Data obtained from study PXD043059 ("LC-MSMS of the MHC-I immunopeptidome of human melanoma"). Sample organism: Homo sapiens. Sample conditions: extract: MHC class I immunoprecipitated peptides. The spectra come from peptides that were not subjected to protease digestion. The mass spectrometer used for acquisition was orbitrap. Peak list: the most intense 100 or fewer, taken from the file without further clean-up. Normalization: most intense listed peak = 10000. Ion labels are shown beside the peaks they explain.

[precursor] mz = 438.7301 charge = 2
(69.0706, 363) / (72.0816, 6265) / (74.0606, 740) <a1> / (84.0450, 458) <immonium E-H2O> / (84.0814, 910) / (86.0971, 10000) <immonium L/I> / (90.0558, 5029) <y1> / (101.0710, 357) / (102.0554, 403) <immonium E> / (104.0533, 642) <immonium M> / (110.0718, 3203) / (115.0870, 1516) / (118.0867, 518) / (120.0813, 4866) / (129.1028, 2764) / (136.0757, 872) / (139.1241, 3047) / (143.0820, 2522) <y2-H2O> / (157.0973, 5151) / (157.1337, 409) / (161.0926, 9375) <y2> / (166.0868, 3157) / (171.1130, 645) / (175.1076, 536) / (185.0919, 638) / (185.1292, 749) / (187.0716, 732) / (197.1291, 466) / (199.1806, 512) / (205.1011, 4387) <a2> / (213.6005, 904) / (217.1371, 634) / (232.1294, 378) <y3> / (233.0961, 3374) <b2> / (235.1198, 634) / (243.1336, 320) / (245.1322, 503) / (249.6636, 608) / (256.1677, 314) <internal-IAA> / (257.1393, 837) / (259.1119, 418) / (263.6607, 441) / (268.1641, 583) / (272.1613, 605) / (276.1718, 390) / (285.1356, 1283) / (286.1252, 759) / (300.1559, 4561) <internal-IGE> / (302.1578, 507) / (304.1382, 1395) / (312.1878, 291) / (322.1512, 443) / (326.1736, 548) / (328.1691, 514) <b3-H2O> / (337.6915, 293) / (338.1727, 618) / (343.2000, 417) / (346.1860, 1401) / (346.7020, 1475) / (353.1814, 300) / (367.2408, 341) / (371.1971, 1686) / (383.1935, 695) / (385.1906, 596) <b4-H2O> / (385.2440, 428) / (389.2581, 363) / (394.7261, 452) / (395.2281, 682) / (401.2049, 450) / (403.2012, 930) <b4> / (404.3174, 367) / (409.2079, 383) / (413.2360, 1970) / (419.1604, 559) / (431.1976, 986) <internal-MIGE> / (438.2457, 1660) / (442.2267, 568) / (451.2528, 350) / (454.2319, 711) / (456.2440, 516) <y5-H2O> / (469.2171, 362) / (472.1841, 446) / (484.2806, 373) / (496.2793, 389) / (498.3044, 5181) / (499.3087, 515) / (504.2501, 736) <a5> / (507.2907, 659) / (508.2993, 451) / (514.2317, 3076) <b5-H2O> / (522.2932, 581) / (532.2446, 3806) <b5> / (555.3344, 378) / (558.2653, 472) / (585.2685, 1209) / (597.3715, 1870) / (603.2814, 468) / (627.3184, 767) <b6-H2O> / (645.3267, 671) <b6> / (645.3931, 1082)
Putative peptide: TMIGEIAAA (secure)
Monoisotopic mass: 875.4423 Da; Error: +3.9 ppm; Matched intensity: 41%; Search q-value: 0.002; Order not shown by the fragments: T1-M2, I3-G4